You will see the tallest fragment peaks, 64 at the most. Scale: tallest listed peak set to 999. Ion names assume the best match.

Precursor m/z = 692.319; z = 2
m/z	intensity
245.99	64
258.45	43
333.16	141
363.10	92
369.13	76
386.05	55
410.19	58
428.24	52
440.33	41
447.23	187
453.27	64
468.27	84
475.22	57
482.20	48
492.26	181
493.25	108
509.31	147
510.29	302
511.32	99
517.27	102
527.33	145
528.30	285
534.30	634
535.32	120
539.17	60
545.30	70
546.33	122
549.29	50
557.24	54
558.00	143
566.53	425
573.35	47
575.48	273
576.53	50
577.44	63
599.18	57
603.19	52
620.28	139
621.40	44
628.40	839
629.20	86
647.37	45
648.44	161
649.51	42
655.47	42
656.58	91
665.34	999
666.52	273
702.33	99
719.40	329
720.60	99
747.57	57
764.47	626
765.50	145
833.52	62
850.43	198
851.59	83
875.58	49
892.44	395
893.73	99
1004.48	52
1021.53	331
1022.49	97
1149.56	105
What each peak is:
- 447.23: y(4)
- 534.30: y(5)
- 665.34: y(6)
- 764.47: y(7)
- 892.44: y(8)
- 1021.53: y(9)
- 1149.56: y(10)
- 575.48: y(10)^2+
- 363.10: b(3)
- 492.26: b(4)
- 620.28: b(5)
- 719.40: b(6)
- 850.43: b(7)
- 517.27: y(5)-NH3
- 647.37: y(6)-H2O
- 1004.48: y(9)-NH3
- 566.53: y(10)-H2O^2+
- 475.22: b(4)-NH3
- 603.19: b(5)-NH3
- 702.33: b(6)-NH3
- 833.52: b(7)-NH3
- 333.16: y(3) or y(6)^2+
- 535.32: y(5) 13C
- 621.40: b(5) 13C
- 666.52: y(6) 13C
- 720.60: b(6) 13C
- 765.50: y(7) 13C
- 851.59: b(7) 13C
- 1022.49: y(9) 13C
What it could be:
  AYQEQVMSNSAR, 99%
Modifications: none
Formula: C56H90N18O21S
Intensity explained: 62%
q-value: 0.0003
Order taken from the database: A1-Y2, N9-R12

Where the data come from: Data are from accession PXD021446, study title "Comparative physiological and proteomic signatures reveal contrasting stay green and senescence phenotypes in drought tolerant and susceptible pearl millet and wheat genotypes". The study's record names Triticum aestivum and [Pennisetum] glaucum subsp. monodii. SDS/phenol protein extraction, SDS-PAGE pre-fractionation, in-gel trypsin digestion; 1 µg peptides on EASY-Spray C18 50 cm column, 90 min gradient, nESI-MS/MS on LTQ Orbitrap Elite, top-20 CID data-dependent acquisition; NSAF label-free quantification. Conditions of this sample: extract: total protein, SDS-PAGE pre-fractionated, in-gel tryptic digest. Digestion protease: trypsin. These are CID spectra acquired on LTQ Orbitrap Elite. Fragment tolerance: 0.5 m/z.